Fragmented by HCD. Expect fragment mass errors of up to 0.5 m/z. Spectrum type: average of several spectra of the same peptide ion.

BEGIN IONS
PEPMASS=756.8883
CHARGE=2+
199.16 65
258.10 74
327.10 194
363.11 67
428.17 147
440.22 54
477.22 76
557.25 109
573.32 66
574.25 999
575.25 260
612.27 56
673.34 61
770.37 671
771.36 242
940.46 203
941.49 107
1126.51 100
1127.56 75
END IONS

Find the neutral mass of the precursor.
1511.762 Da, calculated as (m/z − 1.00728) × 2.

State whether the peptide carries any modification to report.
Modifications to report: none.

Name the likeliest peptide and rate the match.
ASVEWGIPVPNDTK
Estimated confidence: firm, 99%

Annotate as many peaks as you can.
258.10 = b3, 363.11 = y3, 477.22 = y4, 557.25 = y5-NH3, 573.32 = b5, 574.25 = y5, 575.25 = y5 M+1, 612.27 = b6-H2O, 673.34 = y6, 770.37 = y7, 771.36 = y7 M+1, 940.46 = y9, 941.49 = y9 M+1, 1126.51 = y10, 1127.56 = y10 M+1